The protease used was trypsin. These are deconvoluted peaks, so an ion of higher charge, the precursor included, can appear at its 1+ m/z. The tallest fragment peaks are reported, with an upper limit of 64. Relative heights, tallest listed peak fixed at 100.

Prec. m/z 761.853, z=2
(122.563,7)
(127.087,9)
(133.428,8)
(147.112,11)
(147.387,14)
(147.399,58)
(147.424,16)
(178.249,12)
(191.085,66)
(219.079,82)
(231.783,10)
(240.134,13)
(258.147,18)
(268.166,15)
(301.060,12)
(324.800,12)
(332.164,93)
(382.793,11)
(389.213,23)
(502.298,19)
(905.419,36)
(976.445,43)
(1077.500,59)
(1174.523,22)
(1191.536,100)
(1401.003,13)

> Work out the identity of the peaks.
147.112 y1 | 191.085 a2 | 219.079 b2 | 258.147 y2-NH3 | 268.166 b3-CH4SO | 332.164 b3 | 389.213 y3 | 502.298 y4 | 905.419 y7 | 976.445 y8 | 1077.500 y9 | 1174.523 y10-NH3 | 1191.536 y10

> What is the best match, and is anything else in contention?
- M(+15.99)AINTAC(+57.02)NELNQK	confident, 99%

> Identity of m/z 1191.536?
The signal at m/z 1191.536 corresponds to y10, namely the last 10 residues (NTACNELNQK), charge 1+.

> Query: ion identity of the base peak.
m/z 1191.536 corresponds to y10, i.e. the last 10 residues (NTACNELNQK), charge 1+.